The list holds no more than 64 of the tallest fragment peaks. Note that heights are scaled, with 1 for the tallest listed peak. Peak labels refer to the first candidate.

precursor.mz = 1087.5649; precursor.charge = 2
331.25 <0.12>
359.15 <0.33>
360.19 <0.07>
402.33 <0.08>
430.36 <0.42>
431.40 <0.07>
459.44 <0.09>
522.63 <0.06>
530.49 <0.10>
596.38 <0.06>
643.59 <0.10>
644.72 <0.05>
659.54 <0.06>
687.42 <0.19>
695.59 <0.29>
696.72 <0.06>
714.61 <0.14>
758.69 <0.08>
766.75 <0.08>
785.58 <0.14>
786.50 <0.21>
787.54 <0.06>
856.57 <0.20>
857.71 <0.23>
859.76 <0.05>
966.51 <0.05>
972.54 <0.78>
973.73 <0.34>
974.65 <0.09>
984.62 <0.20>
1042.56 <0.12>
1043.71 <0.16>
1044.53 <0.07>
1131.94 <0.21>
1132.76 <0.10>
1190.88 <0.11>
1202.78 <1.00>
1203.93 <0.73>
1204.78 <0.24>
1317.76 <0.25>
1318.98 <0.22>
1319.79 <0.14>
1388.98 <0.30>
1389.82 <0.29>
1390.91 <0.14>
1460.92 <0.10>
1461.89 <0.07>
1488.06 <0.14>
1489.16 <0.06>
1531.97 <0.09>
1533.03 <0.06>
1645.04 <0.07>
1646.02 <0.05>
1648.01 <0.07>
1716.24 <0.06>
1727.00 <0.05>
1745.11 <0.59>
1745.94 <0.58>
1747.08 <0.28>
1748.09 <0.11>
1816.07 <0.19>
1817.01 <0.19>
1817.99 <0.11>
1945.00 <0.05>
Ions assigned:
- 1202.78: y13
- 972.54: b7
- 1203.93: y13+i
- 1745.11: y18
- 1745.94: y18+i
- 430.36: b2
- 973.73: b7+i
- 359.15: b1
- 1388.98: y15
- 1389.82: b11
- 1317.76: y14
- 857.71: b6
- 786.50: b5
- 984.62: y11
- 856.57: y10
- 1816.07: y19
- 1817.01: y19+i
- 687.42: b4
- 1043.71: b8
- 1390.91: b11+i
- 714.61: y8
- 1488.06: y16
- 785.58: y9
- 331.25: y3 or a1
- 1190.88: b9
- 643.59: y7
- 1460.92: b12
- 530.49: y6
- 1531.97: b13
- 459.44: y5
- 402.33: a2
- 758.69: a5
- 1648.01: y17
- 1461.89: b12+i
- 1645.04: b14
- 1044.53: b8+i
- 360.19: b1+i
- 431.40: b2+i
- 1489.16: y16+i
- 787.54: b5+i
- 1533.03: b13+i
- 1646.02: b14+i
- 644.72: y7+i
- 1727.00: y18-H2O
Call: [TMT6plex]-EAPC[Carbamidomethyl]VADAFQAAALAAGVGR
Chance of being right: 0.99
PTMs: a TMT 6/10/11-plex tag on the N-terminus and carbamidomethylation on C4
Chemical formula: C91[13C]4H153N26[15N]O29S
Intensity explained: 79%
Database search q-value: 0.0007
Organism: Pelagomonas calceolata
Measured neutral mass: 2173.115 Da

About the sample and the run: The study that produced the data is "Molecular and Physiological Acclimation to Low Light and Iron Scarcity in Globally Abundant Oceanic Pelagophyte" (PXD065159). Sampled organism(s): Pelagomonas calceolata. Sample conditions: strain: CCMP1756; material: cells; medium: Aquil synthetic seawater; mixed conditions: iron replete, deplete and resupply at high and low light, day and night, plus pooled reference; fraction: 3. The sample was digested using trypsin. Spectra were recorded on LTQ Orbitrap Velos using CID fragmentation. MS2 resolution: low (0.5 m/z tolerance).